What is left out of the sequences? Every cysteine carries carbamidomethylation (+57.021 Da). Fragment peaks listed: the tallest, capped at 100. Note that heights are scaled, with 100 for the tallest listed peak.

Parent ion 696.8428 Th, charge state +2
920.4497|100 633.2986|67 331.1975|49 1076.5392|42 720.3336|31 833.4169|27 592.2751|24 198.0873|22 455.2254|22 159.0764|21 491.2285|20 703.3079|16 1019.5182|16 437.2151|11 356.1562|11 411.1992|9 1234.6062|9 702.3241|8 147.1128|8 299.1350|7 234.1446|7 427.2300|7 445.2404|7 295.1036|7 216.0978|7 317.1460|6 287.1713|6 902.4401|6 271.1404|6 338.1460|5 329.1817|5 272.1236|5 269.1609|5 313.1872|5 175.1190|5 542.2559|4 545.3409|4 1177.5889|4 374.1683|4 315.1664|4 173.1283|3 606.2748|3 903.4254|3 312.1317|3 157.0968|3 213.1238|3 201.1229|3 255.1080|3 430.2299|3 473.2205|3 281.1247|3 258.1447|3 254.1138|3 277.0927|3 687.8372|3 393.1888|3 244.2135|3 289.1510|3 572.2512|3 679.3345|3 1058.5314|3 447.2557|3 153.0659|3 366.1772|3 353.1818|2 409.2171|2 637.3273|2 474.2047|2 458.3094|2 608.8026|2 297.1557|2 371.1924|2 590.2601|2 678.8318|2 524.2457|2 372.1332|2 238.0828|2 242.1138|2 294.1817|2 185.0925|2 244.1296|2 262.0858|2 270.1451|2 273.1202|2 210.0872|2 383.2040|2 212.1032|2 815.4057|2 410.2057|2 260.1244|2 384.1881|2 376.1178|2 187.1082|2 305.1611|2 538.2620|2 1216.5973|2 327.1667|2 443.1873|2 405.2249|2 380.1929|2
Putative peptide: GTGTGVSIQTCPSK, probability 0.99
Elemental formula: C56H97N17O22S
Monoisotopic mass: 1391.6715 Da
Precursor mass error: -0.3 ppm
Bond coverage: 12 of 13
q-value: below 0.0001
Protein match: Uncharacterized protein (EHI_178470, C4LUR3)
Location: 337-350
Protein's organism: Entamoeba histolytica
Neutral mass: 1391.671 Da
Order not shown by the fragments: G1-T2
Ion assignments: 920.4497 y8, 331.1975 y3, 1076.5392 y10, 720.3336 y6, 833.4169 y7, 592.2751 y5, 198.0873 b3-H2O, 455.2254 b6-H2O, 159.0764 b2, 491.2285 y4, 703.3079 y6-NH3, 1019.5182 y9, 356.1562 b5-H2O, 1234.6062 y12, 702.3241 y6-H2O, 147.1128 y1, 299.1350 b4-H2O, 234.1446 y2, 216.0978 b3, 317.1460 b4, 329.1817 int(SIQ), 313.1872 y3-H2O, 542.2559 b7-H2O, 1177.5889 y11, 374.1683 b5, 315.1664 int(GTGV), 173.1283 int(SI-CO), 903.4254 y8-NH3, 157.0968 int(GV), 201.1229 int(SI), 430.2299 int(SIQT), 473.2205 y4-H2O, 258.1447 int(TGV), 687.8372 parent-H2O(2+), 289.1510 a4, 1058.5314 y10-H2O, 474.2047 y4-NH3, 608.8026 y12-H2O(2+), 242.1138 int(TGT-H2O), 185.0925 int(PS), 244.1296 int(GVS), 262.0858 int(TC), 815.4057 y7-H2O, 260.1244 int(TGT), 187.1082 int(VS), 1216.5973 y12-H2O

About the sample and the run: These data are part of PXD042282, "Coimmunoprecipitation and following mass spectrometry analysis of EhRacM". The sample was obtained from Entamoeba histolytica HM-1:IMSS. Cleavage enzyme: trypsin. Measured on Orbitrap Fusion Lumos.